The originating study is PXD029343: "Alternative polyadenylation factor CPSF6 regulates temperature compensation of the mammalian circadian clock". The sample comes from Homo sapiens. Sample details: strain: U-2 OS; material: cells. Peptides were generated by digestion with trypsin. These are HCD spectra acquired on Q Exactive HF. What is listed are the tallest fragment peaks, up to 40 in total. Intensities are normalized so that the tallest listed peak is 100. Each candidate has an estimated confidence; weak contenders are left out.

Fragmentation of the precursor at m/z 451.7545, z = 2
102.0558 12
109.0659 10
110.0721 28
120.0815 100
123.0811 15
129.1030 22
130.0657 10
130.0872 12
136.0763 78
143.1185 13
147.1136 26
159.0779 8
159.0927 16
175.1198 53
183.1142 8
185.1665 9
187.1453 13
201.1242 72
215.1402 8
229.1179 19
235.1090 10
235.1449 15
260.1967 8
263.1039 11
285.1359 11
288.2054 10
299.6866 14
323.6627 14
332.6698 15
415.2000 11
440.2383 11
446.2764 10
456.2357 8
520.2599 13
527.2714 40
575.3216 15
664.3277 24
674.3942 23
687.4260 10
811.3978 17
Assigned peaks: imm. E (102.0558); y1-H2O (129.1030); y1-NH3 (130.0872); y1 (147.1136); imm. W (159.0927); a2 (201.1242); b2 (229.1179); y2 (260.1967); internal VEW (415.2000); y3 (446.2764); y4 (575.3216); y5 (674.3942)
Leading candidate: DIVEWLK (90%); DLVEWLK (5%)
These differ only by I and L, which have the same mass.
Mods: none
Calculated monoisotopic mass: 901.4909 Da
Mass error: +3.9 ppm
Share of listed intensity explained: 30%
Cleavages seen: 5 of 6
Observed mass: 901.494 Da